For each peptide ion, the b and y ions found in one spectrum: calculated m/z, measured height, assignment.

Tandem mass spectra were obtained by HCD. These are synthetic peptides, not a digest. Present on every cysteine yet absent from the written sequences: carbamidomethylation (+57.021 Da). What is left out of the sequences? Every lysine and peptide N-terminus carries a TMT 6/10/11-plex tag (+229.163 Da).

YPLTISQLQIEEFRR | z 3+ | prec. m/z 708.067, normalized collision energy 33
175.119 [40] y1
239.648 [20] y3++
304.169 [10] y4++
393.234 [60] b1
603.370 [20] b3
704.418 [60] b4
817.502 [20] b5
849.458 [10] y6
865.483 [100] y14++
904.534 [20] b6
974.541 [20] b14++
1032.593 [20] b7

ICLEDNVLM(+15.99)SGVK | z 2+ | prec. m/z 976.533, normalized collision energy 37
343.254 [75] b1
376.276 [100] y1
475.344 [17] y2
503.285 [65] b2
532.366 [55] y3
616.369 [30] b3
619.398 [62] y4
745.412 [42] b4
766.433 [7] y5
860.439 [97] b5
879.517 [7] y6
974.481 [78] b6
1073.550 [60] b7
1092.628 [3] y8
1186.634 [33] b8
1207.655 [2] y9
1336.698 [2] y10

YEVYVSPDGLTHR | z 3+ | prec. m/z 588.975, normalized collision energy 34
175.119 [20] y1
292.169 [4] y5++
312.178 [6] y2
349.683 [3] y6++
393.234 [5] b1
398.209 [45] y7++
413.226 [15] y3
441.725 [15] y8++
522.276 [32] b2
526.310 [4] y4
583.331 [56] y5
621.345 [94] b3
698.358 [34] y6
784.408 [100] b4
795.411 [65] y7
882.443 [34] y8
883.476 [38] b5
970.508 [13] b6
981.511 [7] y9